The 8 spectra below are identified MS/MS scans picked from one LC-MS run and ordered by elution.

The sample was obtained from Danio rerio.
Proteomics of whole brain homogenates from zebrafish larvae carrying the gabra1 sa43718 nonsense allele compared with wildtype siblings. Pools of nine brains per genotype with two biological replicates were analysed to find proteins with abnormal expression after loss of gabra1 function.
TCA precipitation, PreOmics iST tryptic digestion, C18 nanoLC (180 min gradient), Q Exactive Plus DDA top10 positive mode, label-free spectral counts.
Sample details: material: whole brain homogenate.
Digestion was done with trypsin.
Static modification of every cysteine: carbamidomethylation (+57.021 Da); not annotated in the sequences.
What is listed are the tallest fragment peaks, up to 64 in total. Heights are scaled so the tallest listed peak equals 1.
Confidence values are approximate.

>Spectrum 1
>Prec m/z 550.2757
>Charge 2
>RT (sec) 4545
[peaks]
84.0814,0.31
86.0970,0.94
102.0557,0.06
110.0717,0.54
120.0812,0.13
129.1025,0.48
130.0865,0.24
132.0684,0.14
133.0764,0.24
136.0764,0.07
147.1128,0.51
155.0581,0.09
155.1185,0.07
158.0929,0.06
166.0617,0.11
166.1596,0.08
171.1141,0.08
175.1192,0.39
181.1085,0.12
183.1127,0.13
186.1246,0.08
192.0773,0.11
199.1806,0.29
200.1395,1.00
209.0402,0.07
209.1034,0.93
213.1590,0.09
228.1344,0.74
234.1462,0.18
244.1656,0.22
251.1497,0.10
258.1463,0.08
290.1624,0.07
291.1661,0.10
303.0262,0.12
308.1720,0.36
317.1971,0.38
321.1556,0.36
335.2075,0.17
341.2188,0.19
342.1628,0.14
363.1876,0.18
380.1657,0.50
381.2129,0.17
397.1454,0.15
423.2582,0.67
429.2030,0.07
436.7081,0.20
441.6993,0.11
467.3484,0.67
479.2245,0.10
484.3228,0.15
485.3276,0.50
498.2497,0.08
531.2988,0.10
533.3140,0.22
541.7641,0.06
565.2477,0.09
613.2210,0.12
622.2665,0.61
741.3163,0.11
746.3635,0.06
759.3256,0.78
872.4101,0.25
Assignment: NLIHGSDSEK
Confidence: highly likely, 90%
Modifications: none
Cleavages seen: 6 of 9
Protein's organism: Danio rerio
Peak labels: a(2)+ at 200.1395, imm L/I at 86.0970, y(7)+ at 759.3256, b(2)+ at 228.1344, y(6)+ at 622.2665, imm H at 110.0717, y(1)+ at 147.1128, y(7)++ at 380.1657, y(1)-H2O+ at 129.1025, internal IHG at 308.1720, imm K-NH3 at 84.0814, y(8)+ at 872.4101, y(1)-NH3+ at 130.0865, y(8)++ at 436.7081, b(3)+ at 341.2188, y(3)+ at 363.1876, internal HGSD at 397.1454, y(7)-H2O+ at 741.3163, internal IH at 251.1497, y(5)+ at 565.2477, y(2)-H2O+ at 258.1463, imm E at 102.0557, p-NH3++ at 541.7641

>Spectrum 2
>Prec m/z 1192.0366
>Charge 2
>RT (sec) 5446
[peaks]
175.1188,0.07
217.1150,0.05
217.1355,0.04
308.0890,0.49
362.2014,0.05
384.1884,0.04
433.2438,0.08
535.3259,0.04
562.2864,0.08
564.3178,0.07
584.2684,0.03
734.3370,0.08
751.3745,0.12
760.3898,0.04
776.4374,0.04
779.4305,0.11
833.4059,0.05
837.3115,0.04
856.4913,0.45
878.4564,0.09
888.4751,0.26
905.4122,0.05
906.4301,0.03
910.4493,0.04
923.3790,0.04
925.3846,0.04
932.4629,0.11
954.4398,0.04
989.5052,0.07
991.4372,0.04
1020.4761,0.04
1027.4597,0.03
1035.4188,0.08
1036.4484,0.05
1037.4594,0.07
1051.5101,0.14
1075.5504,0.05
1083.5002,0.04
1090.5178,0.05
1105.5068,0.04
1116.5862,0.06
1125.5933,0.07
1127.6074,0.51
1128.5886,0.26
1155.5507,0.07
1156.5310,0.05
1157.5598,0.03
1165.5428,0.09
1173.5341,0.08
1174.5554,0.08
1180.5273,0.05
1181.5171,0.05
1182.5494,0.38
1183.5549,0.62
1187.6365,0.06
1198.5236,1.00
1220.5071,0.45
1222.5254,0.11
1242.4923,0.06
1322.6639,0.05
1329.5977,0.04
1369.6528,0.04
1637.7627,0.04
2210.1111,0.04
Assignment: HQGVM(+15.99)VGM(+15.99)GQKDSYVGDEAQSK
Confidence: highly likely, 90%
Modifications: oxidation on M5 and oxidation on M8
Cleavages seen: 7 of 21
Peak labels: y(11)+ at 1198.5236, y(4)+ at 433.2438, y(5)+ at 562.2864, y(7)+ at 734.3370, y(3)+ at 362.2014, y(8)+ at 833.4059, y(11)-H2O+ at 1180.5273, y(10)+ at 1083.5002

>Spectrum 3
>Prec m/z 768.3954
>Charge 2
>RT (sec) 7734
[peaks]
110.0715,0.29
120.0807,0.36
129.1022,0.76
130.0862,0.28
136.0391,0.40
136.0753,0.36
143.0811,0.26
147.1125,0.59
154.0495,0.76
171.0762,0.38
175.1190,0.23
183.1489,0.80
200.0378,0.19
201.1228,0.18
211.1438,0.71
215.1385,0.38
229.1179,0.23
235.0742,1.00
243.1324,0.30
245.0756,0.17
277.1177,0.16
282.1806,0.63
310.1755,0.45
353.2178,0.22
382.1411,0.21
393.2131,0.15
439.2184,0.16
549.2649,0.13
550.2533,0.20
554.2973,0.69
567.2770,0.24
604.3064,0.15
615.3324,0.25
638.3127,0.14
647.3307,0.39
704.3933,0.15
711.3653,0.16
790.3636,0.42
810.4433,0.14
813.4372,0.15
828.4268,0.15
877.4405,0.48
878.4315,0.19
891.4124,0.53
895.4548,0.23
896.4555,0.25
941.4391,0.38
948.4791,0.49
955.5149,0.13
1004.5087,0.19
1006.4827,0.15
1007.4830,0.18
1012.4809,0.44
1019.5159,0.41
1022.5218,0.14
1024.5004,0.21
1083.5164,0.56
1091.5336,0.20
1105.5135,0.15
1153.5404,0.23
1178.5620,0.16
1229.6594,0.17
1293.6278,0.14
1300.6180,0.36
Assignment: IEPLAAGTM(+15.99)TGM(+15.99)AIK
Confidence: highly likely, 90%
Modifications: oxidation on M9 and oxidation on M12
Cleavages seen: 5 of 14
Protein's organism: Danio rerio
Peak labels: y(1)-H2O+ at 129.1022, y(1)+ at 147.1125, y(11)+ at 1083.5164, y(10)-CH4SO+ at 948.4791, y(9)-CH4SO+ at 877.4405, y(10)+ at 1012.4809, y(11)-CH4SO+ at 1019.5159, y(13)++ at 647.3307, y(9)+ at 941.4391, a(2)+ at 215.1385, b(2)+ at 243.1324, y(1)-NH3+ at 130.0862, y(13)-CH4SO++ at 615.3324, y(13)-CH4SO+ at 1229.6594
Probably co-isolated: IDESSLTGESDQVR, charge 2, m/z 768.36; its peaks: y(1)+ at 175.1190, b(2)+ at 229.1179, y(5)+ at 604.3064, y(7)+ at 790.3636, y(8)+ at 891.4124, y(10)+ at 1091.5336, y(11)+ at 1178.5620

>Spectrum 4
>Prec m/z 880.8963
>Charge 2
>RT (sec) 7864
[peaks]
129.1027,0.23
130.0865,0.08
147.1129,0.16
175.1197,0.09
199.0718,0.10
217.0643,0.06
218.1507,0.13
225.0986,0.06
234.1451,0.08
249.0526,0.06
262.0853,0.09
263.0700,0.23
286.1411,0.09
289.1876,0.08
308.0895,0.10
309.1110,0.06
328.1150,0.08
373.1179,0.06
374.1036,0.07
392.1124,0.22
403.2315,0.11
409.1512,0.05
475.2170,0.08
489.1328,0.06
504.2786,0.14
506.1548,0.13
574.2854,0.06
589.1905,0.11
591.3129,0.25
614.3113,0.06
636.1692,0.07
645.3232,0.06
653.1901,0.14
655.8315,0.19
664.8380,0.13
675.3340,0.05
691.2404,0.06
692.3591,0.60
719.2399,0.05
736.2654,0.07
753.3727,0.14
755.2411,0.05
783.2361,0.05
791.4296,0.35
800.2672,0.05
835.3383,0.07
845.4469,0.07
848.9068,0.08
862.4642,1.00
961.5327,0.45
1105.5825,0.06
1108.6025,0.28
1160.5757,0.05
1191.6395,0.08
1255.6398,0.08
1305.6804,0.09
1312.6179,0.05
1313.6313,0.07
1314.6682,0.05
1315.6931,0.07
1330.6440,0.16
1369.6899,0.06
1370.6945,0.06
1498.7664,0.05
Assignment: M(+15.99)DENM(+15.99)FVAVTSTNAAK
Confidence: almost certain, 99%
Modifications: oxidation on M1 and oxidation on M5
Cleavages seen: 14 of 15
Protein's organism: Danio rerio
Peak labels: y(9)+ at 862.4642, y(7)+ at 692.3591, y(10)+ at 961.5327, y(8)+ at 791.4296, y(11)+ at 1108.6025, y(6)+ at 591.3129, b(2)+ at 263.0700, y(1)-H2O+ at 129.1027, b(3)+ at 392.1124, y(1)+ at 147.1129, y(5)+ at 504.2786, b(5)+ at 653.1901, y(2)+ at 218.1507, b(4)+ at 506.1548, y(4)+ at 403.2315, b(5)-CH4SO+ at 589.1905, b(2)-CH4SO+ at 199.0718, internal NM(+15.99) at 262.0853, y(13)-CH4SO+ at 1305.6804, b(3)-CH4SO+ at 328.1150, y(3)+ at 289.1876, y(1)-NH3+ at 130.0865, y(12)-CH4SO+ at 1191.6395, y(12)+ at 1255.6398, b(5)-NH3+ at 636.1692, b(6)-CH4SO+ at 736.2654, y(9)-NH3+ at 845.4469, b(3)-H2O+ at 374.1036, y(13)+ 13C at 1370.6945, y(13)+ at 1369.6899, b(4)-NH3+ at 489.1328, y(6)-NH3+ at 574.2854, y(7)-NH3+ at 675.3340, b(6)+ at 800.2672, b(6)-NH3+ at 783.2361

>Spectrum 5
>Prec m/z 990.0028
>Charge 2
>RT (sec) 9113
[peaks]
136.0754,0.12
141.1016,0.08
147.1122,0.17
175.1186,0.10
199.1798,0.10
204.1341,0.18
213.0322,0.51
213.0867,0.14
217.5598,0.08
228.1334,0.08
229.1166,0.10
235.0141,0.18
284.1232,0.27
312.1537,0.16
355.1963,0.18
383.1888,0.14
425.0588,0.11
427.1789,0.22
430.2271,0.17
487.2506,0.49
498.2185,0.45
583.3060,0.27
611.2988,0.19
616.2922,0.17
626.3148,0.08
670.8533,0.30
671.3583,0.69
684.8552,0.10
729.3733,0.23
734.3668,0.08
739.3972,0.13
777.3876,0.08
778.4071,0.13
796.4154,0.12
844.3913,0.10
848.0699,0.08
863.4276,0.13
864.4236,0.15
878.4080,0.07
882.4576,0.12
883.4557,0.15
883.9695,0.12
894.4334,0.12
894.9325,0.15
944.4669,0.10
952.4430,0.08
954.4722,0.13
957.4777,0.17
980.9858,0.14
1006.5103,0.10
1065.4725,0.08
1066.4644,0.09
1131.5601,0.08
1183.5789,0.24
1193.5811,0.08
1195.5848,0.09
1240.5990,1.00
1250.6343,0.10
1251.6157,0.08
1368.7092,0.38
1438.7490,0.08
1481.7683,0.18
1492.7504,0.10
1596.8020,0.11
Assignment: APDVDIKGPEIDIEGPEGK
Confidence: almost certain, 99%
Modifications: none
Cleavages seen: 15 of 18
Protein's organism: Danio rerio
Peak labels: y(12)+ at 1240.5990, y(5)+ at 487.2506, b(5)+ at 498.2185, y(13)+ at 1368.7092, a(6)+ at 583.3060, b(3)+ at 284.1232, y(11)+ at 1183.5789, y(7)+ at 729.3733, internal PDVD at 427.1789, b(6)+ at 611.2988, a(4)+ at 355.1963, y(2)+ at 204.1341, y(14)+ at 1481.7683, y(4)+ at 430.2271, y(6)+ at 616.2922, y(1)+ at 147.1122, y(9)+ at 957.4777, internal PDV at 312.1537, internal PD at 213.0867, p-H2O++ at 980.9858, b(4)+ at 383.1888, b(8)-H2O+ at 778.4071, y(18)++ at 954.4722, b(7)+ at 739.3972, b(8)+ at 796.4154, y(15)+ at 1596.8020, b(12)+ at 1250.6343, y(8)+ at 844.3913, y(13)++ at 684.8552, b(14)+ at 1492.7504, internal DI at 229.1166, a(2)+ at 141.1016

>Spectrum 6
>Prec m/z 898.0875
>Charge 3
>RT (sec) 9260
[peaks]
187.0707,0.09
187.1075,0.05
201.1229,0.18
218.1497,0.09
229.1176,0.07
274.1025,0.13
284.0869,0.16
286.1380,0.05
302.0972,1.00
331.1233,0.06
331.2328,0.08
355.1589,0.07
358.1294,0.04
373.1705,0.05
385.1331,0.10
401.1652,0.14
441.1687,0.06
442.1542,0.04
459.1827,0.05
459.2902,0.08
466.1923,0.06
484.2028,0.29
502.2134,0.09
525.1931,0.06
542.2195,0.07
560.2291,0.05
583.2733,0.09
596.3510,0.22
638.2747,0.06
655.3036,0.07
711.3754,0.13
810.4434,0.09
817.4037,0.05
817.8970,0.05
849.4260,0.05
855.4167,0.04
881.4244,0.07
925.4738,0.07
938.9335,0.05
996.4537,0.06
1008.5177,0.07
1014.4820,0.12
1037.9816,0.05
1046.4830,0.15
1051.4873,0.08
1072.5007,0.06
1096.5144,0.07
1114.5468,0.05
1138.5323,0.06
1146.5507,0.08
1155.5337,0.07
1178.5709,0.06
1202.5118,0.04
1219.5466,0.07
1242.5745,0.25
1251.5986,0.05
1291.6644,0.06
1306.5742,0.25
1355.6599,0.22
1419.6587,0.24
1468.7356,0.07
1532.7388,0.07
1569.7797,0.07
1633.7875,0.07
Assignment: DGEVTVTNDGATILSM(+15.99)M(+15.99)DVDHQIAK
Confidence: almost certain, 99%
Modifications: oxidation on M16 and oxidation on M17
Cleavages seen: 19 of 24
Protein's organism: Danio rerio
Peak labels: b(3)+ at 302.0972, b(5)-H2O+ at 484.2028, y(11)-CH4SO+ at 1242.5745, y(11)+ at 1306.5742, y(12)+ at 1419.6587, y(12)-CH4SO+ at 1355.6599, y(5)+ at 596.3510, y(2)-NH3+ at 201.1229, b(3)-H2O+ at 284.0869, y(19)++ at 1046.4830, b(4)+ at 401.1652, y(6)+ at 711.3754, a(3)+ at 274.1025, y(19)-CH4SO++ at 1014.4820, y(7)+ at 810.4434, b(5)+ at 502.2134, y(2)+ at 218.1497, b(6)-H2O+ at 583.2733, internal GE at 187.0707, y(3)+ at 331.2328, y(21)++ at 1146.5507, y(4)+ at 459.2902, y(14)-CH4SO+ at 1569.7797, y(16)++ at 881.4244, internal EV at 229.1176, y(13)-CH4SO+ at 1468.7356, y(14)+ at 1633.7875, y(13)+ at 1532.7388, y(8)+ at 925.4738, y(10)+ at 1219.5466, internal TND at 331.1233, y(9)+ at 1072.5007, y(23)-H2O++ at 1251.5986, a(4)+ at 373.1705, y(21)-CH4SO++ at 1114.5468, y(14)++ at 817.4037, y(19)-NH3++ at 1037.9816, internal GEV at 286.1380, y(17)++ at 938.9335, y(16)-CH4SO++ at 849.4260, y(10)-NH3+ at 1202.5118

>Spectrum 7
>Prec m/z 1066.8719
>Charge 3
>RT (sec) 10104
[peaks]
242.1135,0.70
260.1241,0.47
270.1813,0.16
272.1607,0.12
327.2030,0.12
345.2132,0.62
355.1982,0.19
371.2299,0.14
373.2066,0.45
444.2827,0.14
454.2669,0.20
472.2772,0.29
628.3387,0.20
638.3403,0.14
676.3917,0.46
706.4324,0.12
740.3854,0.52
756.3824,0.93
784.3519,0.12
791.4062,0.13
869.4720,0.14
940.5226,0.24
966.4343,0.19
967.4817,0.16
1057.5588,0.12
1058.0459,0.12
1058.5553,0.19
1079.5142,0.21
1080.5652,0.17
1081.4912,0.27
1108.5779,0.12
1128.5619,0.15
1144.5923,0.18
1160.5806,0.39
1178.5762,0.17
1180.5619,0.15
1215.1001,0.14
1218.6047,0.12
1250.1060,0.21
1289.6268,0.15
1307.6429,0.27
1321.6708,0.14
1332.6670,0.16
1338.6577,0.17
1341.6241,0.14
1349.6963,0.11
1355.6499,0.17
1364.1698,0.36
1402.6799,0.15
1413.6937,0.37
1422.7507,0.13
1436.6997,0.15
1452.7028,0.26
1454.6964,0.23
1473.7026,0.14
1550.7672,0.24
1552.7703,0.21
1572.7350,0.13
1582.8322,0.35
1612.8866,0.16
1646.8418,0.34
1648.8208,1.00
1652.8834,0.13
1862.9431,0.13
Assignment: TTGIVLDSGDGVSHNVPIYEGYALPHAIM(+15.99)R
Confidence: highly likely, 90%
Modifications: oxidation on M29
Cleavages seen: 9 of 29
Protein's organism: Danio rerio
Peak labels: b(3)-H2O+ at 242.1135, a(4)+ at 345.2132, y(6)+ at 740.3854, b(3)+ at 260.1241, y(6)-CH4SO+ at 676.3917, b(4)+ at 373.2066, y(26)++ at 1413.6937, y(25)++ at 1364.1698, y(14)-CH4SO+ at 1582.8322, y(14)+ at 1646.8418, b(5)+ at 472.2772, y(24)++ at 1307.6429, y(23)++ at 1250.1060, b(16)+ at 1552.7703, b(5)-H2O+ at 454.2669, b(4)-H2O+ at 355.1982, y(10)+ at 1144.5923, y(25)-NH3++ at 1355.6499, b(26)-NH3++ at 1338.6577, internal GIV at 270.1813, y(12)+ at 1436.6997, a(5)+ at 444.2827, internal TGIV at 371.2299, internal TGI at 272.1607

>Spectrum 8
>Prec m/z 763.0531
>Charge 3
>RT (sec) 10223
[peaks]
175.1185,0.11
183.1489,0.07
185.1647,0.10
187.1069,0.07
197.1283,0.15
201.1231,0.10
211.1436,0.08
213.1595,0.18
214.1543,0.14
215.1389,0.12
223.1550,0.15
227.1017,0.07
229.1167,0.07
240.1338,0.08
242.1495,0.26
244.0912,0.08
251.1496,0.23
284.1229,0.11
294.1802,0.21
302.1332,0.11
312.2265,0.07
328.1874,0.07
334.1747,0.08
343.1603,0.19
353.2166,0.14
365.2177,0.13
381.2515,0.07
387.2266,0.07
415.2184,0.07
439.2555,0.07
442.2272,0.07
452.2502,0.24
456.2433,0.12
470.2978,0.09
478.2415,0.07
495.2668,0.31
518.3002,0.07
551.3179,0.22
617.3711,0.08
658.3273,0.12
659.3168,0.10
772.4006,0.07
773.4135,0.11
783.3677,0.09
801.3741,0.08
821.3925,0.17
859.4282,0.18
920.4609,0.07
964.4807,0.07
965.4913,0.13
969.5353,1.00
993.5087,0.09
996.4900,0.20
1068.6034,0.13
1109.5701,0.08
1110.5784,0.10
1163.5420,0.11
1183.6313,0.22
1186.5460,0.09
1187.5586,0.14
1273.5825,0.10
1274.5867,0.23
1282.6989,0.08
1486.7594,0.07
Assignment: QLGPEEFPLIDQVYYPNHK
Confidence: highly likely, 90%
Modifications: none
Cleavages seen: 7 of 18
Protein's organism: Danio rerio
Peak labels: y(4)+ at 495.2668, b(2)+ at 242.1495, y(6)+ at 821.3925, a(2)+ at 214.1543, y(5)+ at 658.3273, y(9)+ at 1163.5420, b(7)-H2O+ at 783.3677, b(9)-H2O+ at 993.5087, b(7)+ at 801.3741, y(7)+ at 920.4609, y(4)-NH3+ at 478.2415, y(12)+ at 1486.7594
Probably co-isolated: VSDILHSIFSSYR, charge 2, m/z 762.40; its peaks: y(1)+ at 175.1185, b(2)+ at 187.1069, b(3)+ at 302.1332, b(4)+ at 415.2184, y(5)+ at 659.3168, y(6)+ at 772.4006, y(7)+ at 859.4282, y(8)+ at 996.4900, y(9)+ at 1109.5701